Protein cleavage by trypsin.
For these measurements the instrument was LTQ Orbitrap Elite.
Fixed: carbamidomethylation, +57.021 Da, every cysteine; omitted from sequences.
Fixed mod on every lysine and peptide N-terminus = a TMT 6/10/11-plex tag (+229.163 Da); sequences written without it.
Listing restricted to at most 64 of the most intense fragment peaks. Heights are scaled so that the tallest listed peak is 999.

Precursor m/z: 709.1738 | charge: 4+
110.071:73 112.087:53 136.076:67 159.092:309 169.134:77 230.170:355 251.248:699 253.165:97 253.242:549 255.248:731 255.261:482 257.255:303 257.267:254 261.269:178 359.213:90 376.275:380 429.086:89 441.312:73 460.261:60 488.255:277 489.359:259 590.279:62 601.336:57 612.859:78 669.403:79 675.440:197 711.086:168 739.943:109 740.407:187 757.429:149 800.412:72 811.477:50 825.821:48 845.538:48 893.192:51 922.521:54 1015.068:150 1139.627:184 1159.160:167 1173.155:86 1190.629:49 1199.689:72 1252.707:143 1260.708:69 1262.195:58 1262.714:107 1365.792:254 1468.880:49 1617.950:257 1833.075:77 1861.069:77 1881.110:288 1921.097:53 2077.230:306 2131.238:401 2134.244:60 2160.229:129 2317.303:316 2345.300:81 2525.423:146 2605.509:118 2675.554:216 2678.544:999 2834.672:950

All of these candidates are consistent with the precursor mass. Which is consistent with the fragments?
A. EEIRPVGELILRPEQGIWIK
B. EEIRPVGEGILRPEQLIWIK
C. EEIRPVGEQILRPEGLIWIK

A
Counting the matched b and y ions gives 20 for A, 13 for B and 13 for C.

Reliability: almost certain, 99%
Assignments:
112.087	Imm-R-NH3
159.092	Imm-W
230.170	intact tag
359.213	b1+
376.275	y1+
460.261	a2+
488.255	b2+
489.359	y2+
601.336	b3+
669.403	y9-H2O++
675.440	y3+
739.943	b11++
740.407	b4-NH3+
757.429	b4+
825.821	y19+++
845.538	y5+
922.521	b14-NH3++
1015.068	b16-NH3++
1139.627	b8+
1173.155	b18++
1199.689	y8+
1252.707	b9+
1365.792	b10+
1468.880	y10+
1617.950	b12-NH3+
1833.075	a14+
1861.069	b14+
1881.110	y14+
2077.230	y16+
2317.303	a18+
2345.300	b18+